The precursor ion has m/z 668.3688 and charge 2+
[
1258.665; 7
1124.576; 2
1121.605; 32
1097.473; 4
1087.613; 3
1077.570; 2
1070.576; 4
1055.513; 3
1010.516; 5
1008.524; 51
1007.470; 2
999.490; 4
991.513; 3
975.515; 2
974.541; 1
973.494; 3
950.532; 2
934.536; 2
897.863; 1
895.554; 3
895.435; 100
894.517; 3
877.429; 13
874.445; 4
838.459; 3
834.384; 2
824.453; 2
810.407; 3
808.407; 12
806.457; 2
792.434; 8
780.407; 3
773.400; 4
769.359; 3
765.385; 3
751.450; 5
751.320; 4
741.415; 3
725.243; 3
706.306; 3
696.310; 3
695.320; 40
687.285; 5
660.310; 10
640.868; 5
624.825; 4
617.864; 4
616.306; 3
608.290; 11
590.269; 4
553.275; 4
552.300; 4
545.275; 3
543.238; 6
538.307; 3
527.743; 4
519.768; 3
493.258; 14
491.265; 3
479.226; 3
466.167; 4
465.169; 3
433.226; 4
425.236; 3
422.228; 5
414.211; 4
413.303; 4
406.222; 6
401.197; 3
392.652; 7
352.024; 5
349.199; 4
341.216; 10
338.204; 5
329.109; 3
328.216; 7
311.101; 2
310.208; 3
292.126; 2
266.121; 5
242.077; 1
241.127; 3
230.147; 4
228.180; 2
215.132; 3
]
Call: TLLISLSDSGTTK 0.99
Bonds covered: 8 of 12; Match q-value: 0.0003; Protein match: Dynein axonemal heavy chain 8 (Dnah8, Q91XQ0); Protein's organism: Mus musculus; Precursor neutral mass: 1334.723 Da
Peak assignments: 230.147 is y(2)-H2O, 310.208 is b(3)-H2O, 406.222 is y(4), 493.258 is y(5), 552.300 is y(11)-H2O^2, 590.269 is y(6)-H2O, 608.290 is y(6), 695.320 is y(7), 808.407 is y(8), 877.429 is y(9)-H2O, 895.435 is y(9), 991.513 is y(10)-NH3, 1008.524 is y(10), 1070.576 is b(11)-H2O, 1121.605 is y(11)

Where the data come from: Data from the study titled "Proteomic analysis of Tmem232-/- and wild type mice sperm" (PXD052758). The sample under study is from Mus musculus. The sample: material: sperm from caudal epididymis; time: 8 weeks old; multiplexed genotypes: Tmem232 knockout and wild type. Proteins were subjected to digestion with trypsin. Instrument for these spectra: timsTOF Pro. Note that fragments of known charge are reported as if singly charged.